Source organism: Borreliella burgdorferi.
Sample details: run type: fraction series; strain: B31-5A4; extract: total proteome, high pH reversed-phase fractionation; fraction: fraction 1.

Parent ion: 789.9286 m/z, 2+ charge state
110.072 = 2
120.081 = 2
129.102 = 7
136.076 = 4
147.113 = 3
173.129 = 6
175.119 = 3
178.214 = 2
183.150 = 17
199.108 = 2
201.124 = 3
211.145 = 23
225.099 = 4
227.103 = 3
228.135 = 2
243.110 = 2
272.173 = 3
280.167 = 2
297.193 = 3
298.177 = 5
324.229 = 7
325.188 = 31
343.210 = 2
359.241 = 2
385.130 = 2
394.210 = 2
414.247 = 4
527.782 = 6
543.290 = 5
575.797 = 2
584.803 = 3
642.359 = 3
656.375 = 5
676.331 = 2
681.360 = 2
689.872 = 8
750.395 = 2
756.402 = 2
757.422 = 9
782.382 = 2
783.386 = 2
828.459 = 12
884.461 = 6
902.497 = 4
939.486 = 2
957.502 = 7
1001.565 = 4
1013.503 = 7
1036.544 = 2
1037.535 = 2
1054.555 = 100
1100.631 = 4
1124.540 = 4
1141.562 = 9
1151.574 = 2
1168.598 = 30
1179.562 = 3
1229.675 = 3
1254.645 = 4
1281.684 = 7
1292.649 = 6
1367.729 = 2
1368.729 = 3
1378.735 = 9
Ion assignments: 1054.555 y10; 325.188 PLN internal; 1168.598 y11; 211.145 LP internal; 183.150 LP-CO internal; 828.459 y8; 757.422 y7; 1378.735 y13; 689.872 y13++; 1281.684 y12; 324.229 LPL internal; 957.502 y9; 527.782 y10++; 173.129 a2; 543.290 y5; 298.177 b3; 656.375 y6; 414.247 y4; 201.124 b2; 272.173 y2; 175.119 y1; 227.103 PQ(deam) internal; 584.803 y11++; 1151.574 y11-NH3; 681.360 y13-NH3++; 939.486 y9-H2O; 1037.535 y10-NH3; 199.108 PQ(deam)-CO internal; 228.135 LN internal; 575.797 y11-H2O++; 343.210 y3; 280.167 b3-H2O
Candidate: SLPLNPQ(deam)ATIEAAPR
Assignment confidence: 0.99
Also possible: none in contention
Modified residues: deamidation on Q7
Chemical formula: C69H115N19O23
Theoretical neutral mass: 1577.8413 Da
Precursor mass error: +0.8 ppm
Backbone bonds with an ion: 13 of 14
Precursor neutral mass: 1577.843 Da
Order not fixed by the main ion series: S1-L2